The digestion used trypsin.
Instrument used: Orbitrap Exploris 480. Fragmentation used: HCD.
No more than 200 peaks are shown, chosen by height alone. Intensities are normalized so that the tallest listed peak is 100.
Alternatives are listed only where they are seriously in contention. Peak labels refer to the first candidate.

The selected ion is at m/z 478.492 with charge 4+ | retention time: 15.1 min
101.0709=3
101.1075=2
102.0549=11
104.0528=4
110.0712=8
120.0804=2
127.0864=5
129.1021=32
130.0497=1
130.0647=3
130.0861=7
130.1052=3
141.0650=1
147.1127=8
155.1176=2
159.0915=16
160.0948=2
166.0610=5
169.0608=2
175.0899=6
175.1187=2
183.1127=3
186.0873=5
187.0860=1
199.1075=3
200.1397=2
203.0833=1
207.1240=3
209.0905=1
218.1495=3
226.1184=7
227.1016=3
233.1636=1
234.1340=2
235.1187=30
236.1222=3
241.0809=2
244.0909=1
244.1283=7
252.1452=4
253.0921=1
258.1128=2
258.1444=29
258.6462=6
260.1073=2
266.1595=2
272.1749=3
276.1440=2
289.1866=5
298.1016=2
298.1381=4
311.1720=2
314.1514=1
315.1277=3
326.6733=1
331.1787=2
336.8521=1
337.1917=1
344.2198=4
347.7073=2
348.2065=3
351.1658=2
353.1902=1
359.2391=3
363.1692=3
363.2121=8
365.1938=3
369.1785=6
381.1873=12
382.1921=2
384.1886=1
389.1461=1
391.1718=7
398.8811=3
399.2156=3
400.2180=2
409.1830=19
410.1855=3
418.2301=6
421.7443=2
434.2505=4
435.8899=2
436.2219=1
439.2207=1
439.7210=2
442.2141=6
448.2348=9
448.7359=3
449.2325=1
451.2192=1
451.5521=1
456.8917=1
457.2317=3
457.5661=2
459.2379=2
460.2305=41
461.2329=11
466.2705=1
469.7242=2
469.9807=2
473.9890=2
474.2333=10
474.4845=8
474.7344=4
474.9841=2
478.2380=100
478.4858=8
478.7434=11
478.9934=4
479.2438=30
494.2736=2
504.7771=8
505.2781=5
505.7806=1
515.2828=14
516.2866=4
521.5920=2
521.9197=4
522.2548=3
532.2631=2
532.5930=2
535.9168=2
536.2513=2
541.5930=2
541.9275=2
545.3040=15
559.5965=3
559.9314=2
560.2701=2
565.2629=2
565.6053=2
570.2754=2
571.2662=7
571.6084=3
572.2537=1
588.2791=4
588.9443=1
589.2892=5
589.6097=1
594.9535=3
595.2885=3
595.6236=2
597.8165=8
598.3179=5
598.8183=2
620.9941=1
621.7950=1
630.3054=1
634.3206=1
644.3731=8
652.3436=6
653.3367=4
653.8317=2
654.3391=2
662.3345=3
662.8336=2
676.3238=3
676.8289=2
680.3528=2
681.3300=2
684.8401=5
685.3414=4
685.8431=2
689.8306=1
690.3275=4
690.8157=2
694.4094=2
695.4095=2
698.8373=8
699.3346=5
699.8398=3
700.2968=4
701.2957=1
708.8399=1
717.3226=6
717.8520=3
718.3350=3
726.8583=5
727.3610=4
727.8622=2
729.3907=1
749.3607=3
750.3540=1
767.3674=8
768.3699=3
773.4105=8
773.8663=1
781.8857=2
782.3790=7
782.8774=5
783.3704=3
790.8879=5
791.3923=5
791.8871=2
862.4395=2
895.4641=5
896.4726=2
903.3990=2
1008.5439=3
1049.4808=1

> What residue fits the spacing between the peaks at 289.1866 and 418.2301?
Spacing 129.0435 -> glutamate (E), residue mass 129.0426.

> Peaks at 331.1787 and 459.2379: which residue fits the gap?
Observed 128.0592, residue mass 128.0586, matched to glutamine (Q).

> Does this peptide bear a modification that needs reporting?
Negative.

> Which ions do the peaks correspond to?
101.0709: imm Q; 101.1075: a(1); 102.0549: imm E; 104.0528: imm M; 110.0712: imm H; 129.1021: y(1)-H2O; 130.0861: y(1)-NH3; 147.1127: y(1); 159.0915: imm W; 160.0948: imm W isotope; 175.0899: int AM-CO; 183.1127: b(2)-NH3; 199.1075: int PE-CO; 200.1397: b(2); 203.0833: int AM; 207.1240: int HP-CO; 209.0905: int PE-H2O; 218.1495: y(2); 227.1016: int PE; 235.1187: int HP; 236.1222: int HP isotope; 244.1283: int KD; 253.0921: int DH; 258.1444: y(5)^2+; 258.6462: y(5)^2+ isotope; 260.1073: int MQ; 289.1866: y(3); 298.1381: int PEA; 314.1514: b(3)-NH3; 326.6733: y(6)^2+; 331.1787: b(3); 336.8521: y(9)^3+; 369.1785: int PEAA; 381.1873: int KDH; 382.1921: int KDH isotope; 384.1886: y(7)^2+; 389.1461: int MQE; 398.8811: y(10)^3+; 399.2156: y(10)^3+ isotope; 400.2180: y(4)-H2O; 418.2301: y(4); 439.7210: y(8)-NH3^2+; 442.2141: b(4)-NH3; 448.2348: y(8)^2+; 448.7359: y(8)^2+ isotope; 459.2379: b(4); 473.9890: parent-H2O^4+; 474.2333: parent-NH3^4+; 474.4845: parent-NH3^4+ isotope; 474.7344: parent-NH3^4+ 2nd isotope; 474.9841: parent-NH3^4+ 3rd isotope; 478.2380: int KDHP; 494.2736: int LKDH; 504.7771: y(9)^2+; 505.2781: y(9)^2+ isotope; 505.7806: y(9)^2+ 2nd isotope; 515.2828: y(5); 516.2866: y(5) isotope; 541.5930: b(13)^3+; 541.9275: b(13)^3+ isotope; 570.2754: b(5)-H2O; 588.2791: b(5); 588.9443: b(15)^3+; 594.9535: y(15)^3+; 595.2885: y(15)^3+ isotope; 595.6236: y(15)^3+ 2nd isotope; 597.8165: y(10)^2+; 598.3179: y(10)^2+ isotope; 598.8183: y(10)^2+ 2nd isotope; 621.7950: b(10)-NH3^2+; 630.3054: b(10)^2+; 652.3436: y(6); 653.3367: y(11)-H2O^2+; 662.3345: y(11)^2+; 662.8336: y(11)^2+ isotope; 689.8306: b(11)-H2O^2+; 690.3275: b(11)-NH3^2+; 698.8373: b(11)^2+; 699.3346: b(11)^2+ isotope; 699.8398: b(11)^2+ 2nd isotope; 700.2968: b(6)-NH3; 701.2957: b(6)-NH3 isotope; 717.3226: b(6); 717.8520: y(12)-H2O^2+; 726.8583: y(12)^2+; 727.3610: y(12)^2+ isotope; 727.8622: y(12)^2+ 2nd isotope; 749.3607: y(7)-H2O; 767.3674: y(7); 768.3699: y(7) isotope; 781.8857: y(13)-H2O^2+; 782.3790: y(13)-NH3^2+; 782.8774: y(13)-NH3^2+ isotope; 790.8879: y(13)^2+; 791.3923: y(13)^2+ isotope; 791.8871: y(13)^2+ 2nd isotope; 895.4641: y(8); 896.4726: y(8) isotope; 903.3990: b(7); 1008.5439: y(9)

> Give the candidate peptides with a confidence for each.
KAMQEEWLKDHPEAAK [0.99]

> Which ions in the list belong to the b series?
b2, b3, b4, b5, b6, b7, b10, b11, b13 and b15.

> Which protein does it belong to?
EF hand (AMLFYP55_00593, A0A6N2TU16), residues 135 to 150 (other genes whose proteins hold it: 2).